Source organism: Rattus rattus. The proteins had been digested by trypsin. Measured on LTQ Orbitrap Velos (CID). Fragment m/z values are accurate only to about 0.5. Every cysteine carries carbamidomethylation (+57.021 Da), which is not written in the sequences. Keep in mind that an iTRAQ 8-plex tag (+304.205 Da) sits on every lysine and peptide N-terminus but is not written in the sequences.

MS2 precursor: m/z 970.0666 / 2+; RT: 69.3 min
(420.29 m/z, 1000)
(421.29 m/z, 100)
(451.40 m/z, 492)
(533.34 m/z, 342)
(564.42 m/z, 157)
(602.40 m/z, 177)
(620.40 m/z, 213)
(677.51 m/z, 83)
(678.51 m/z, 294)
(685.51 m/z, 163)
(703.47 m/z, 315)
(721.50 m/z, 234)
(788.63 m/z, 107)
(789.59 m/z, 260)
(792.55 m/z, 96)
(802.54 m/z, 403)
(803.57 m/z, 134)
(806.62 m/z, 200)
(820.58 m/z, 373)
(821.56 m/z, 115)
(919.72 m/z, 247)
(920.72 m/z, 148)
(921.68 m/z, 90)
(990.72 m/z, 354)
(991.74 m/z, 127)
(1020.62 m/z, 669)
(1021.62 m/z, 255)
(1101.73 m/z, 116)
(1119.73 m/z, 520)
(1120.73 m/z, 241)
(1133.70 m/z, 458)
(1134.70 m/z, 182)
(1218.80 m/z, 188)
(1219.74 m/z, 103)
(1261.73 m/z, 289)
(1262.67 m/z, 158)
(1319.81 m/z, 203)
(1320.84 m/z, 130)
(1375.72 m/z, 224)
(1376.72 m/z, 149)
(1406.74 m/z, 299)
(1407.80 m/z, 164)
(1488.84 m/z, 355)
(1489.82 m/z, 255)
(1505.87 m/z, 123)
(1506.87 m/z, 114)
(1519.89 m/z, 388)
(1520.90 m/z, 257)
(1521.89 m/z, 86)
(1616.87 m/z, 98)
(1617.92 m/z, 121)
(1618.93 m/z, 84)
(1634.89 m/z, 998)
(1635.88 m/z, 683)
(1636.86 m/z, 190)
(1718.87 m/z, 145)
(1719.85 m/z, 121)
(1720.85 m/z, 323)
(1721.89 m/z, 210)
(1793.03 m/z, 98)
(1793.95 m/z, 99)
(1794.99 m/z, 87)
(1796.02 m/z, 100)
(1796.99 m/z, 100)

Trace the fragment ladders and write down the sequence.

Precursor m/z 970.0666, charge 2+, neutral mass 1938.119 Da.

Here is the y series, read from the C-terminus and starting from water plus a proton (19.018):
y1 451.40: +432.38 = K(+304.21)
y2 564.42: +113.02 = L/I
y3 678.51: +114.09 = N
y4 806.62: +128.11 = Q
y5 919.72: +113.10 = L/I
y6 990.72: +71.00 = A
y7 1119.73: +129.01 = E
y8 1218.80: +99.07 = V
y9 1319.81: +101.01 = T
y10 1406.74: +86.93 = S
y11 1519.89: +113.15 = L/I
Subtract the last y ion from the whole peptide (MH+): 419.24 = D with the terminal +304.21

b series, read from the N-terminus, beginning at a proton (1.007):
b1 420.29: +419.28 = D with the terminal +304.21
b2 533.34: +113.05 = L/I
b3 620.40: +87.06 = S
b4 721.50: +101.10 = T
b5 820.58: +99.08 = V
b7 1020.62: +200.04 = maybe A + E, or L/I + S, or T + V; order not shown
b8 1133.70: +113.08 = L/I
b9 1261.73: +128.03 = Q
b10 1375.72: +113.99 = N
b11 1488.84: +113.12 = L/I
From the last b ion to the whole peptide (MH+ - H2O): 432.28 = K(+304.21)

The peptide matched here is DLSTVEALQNLK; its mass is calculated as 1938.125 Da. Caveat: nothing in these steps tells L from I.

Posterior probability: 99%
Peak identities:
b1: 420.29
b7: 1020.62
y7: 1119.73
y1: 451.40
b8: 1133.70
b5-H2O: 802.54
y11: 1519.89
b5: 820.58
b11: 1488.84
y6: 990.72
b2: 533.34
b4-H2O: 703.47
y10: 1406.74
y3: 678.51
b9: 1261.73
y4-NH3: 789.59
y11 isotope: 1520.90
b11 isotope: 1489.82
b7 isotope: 1021.62
y5: 919.72
y7 isotope: 1120.73
b4: 721.50
b10: 1375.72
b3: 620.40
y9: 1319.81
y4: 806.62
y8: 1218.80
b8 isotope: 1134.70
b3-H2O: 602.40
y10 isotope: 1407.80
b9 isotope: 1262.67
y2: 564.42
b10 isotope: 1376.72
y5 isotope: 920.72
b5-H2O isotope: 803.57
y9 isotope: 1320.84
y6 isotope: 991.74
y7-H2O: 1101.73
b5 isotope: 821.56
y4-H2O: 788.63
y8 isotope: 1219.74
b1 isotope: 421.29
a5: 792.55